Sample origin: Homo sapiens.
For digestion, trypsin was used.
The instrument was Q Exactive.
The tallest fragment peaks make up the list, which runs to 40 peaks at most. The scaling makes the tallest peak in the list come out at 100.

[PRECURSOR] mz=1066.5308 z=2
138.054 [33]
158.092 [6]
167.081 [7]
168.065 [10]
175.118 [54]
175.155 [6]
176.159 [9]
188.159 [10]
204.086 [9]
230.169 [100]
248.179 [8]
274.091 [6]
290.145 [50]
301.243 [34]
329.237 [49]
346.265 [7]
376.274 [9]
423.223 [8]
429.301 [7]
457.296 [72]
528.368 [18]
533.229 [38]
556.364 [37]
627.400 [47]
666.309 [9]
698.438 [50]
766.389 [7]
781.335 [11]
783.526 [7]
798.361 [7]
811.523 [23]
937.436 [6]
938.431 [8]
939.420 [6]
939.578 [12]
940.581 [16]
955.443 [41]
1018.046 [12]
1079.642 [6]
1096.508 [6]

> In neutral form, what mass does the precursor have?
2131.047 Da [(m/z − 1.00728) × 2].

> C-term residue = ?
Arginine [R].

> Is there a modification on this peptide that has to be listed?
Yes, it bears a TMT 6/10/11-plex tag on the N-terminus and phosphorylation on S9.

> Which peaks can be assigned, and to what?
175.118 y1 +R, 290.145 y2 +D, 533.229 y4 +QD, 955.443 y8, 329.237 b1 +[TMT6plex]-V, 457.296 b2 +Q, 556.364 b3 +V, 627.400 b4 +A, 698.438 b5 +A, 811.523 b6 +L, 939.578 b7 +Q, 158.092 y1-NH3, 937.436 y8-H2O, 1079.642 b9-H3PO4, 301.243 a1, 429.301 a2, 528.368 a3, 783.526 a6, 423.223 int PPLD, 666.309 int PPLDQD, 230.169 cleaved tag

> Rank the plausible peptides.
1) [TMT6plex]-VQVAALQAS[Phospho]PPLDQDDR, probability 0.99

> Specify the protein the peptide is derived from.
Tight junction protein 2 (TJP2, Q9UDY2), residues 122 to 138.

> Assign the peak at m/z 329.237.
The peak at m/z 329.237 is the ion b1, which here means the first residue (V), charge 1+.